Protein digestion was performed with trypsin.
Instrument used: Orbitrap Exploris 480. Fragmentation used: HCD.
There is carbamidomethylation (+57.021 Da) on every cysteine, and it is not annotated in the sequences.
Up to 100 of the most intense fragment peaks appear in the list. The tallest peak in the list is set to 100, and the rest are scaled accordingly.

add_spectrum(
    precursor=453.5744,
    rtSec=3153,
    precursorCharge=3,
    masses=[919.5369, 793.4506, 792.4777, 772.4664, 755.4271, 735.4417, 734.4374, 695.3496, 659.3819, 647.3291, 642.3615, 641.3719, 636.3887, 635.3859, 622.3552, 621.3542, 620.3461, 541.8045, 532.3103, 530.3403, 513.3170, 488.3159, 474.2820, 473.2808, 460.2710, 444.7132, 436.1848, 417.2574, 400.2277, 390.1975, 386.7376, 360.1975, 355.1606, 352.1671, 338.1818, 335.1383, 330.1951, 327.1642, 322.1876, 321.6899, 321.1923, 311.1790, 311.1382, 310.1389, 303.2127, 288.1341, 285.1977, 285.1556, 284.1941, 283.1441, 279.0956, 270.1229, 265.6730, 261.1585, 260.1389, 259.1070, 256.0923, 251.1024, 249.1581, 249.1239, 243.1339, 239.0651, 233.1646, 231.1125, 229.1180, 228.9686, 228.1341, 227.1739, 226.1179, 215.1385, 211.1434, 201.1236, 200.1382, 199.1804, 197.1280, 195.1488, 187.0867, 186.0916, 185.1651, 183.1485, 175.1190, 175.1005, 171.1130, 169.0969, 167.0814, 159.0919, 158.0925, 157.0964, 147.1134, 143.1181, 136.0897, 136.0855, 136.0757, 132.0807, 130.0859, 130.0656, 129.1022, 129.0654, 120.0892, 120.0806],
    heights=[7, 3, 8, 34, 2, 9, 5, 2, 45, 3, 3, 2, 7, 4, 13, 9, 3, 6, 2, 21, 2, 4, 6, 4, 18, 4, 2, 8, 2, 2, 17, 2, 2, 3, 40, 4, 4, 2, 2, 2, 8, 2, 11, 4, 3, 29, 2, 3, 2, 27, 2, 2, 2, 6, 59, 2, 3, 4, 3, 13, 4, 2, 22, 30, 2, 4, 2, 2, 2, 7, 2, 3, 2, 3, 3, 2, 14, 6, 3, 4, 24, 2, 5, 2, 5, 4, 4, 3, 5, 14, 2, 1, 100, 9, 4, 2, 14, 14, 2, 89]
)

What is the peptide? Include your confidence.
EFYFLELNKR [highly likely, 90%]; EFYFLEINKR [less likely, 10%]

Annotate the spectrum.
y1: 175.1190
y2: 303.2127
y3: 417.2574
y4: 530.3403
y4++: 265.6730
y5: 659.3819
y5++: 330.1951
y6: 772.4664
y6++: 386.7376
y7: 919.5369
y7++: 460.2710
y8++: 541.8045
y1-NH3: 158.0925
y3-NH3: 400.2277
y4-NH3: 513.3170
y5-H2O: 641.3719
y5-NH3: 642.3615
y5-H2O++: 321.1923
b2-H2O: 259.1070
a2: 249.1239
internal-LN-CO: 200.1382
internal-LE-CO: 215.1385
internal-LN: 228.1341
internal-FL-CO: 233.1646
internal-LE: 243.1339
internal-FL: 261.1585
internal-FY-CO: 283.1441
internal-FY: 311.1382
imm F: 120.0806
imm Y: 136.0757

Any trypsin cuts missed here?
1 in total, after K9.

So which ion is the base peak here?
Assignment for m/z 136.0757: imm Y, i.e. the immonium ion of tyrosine.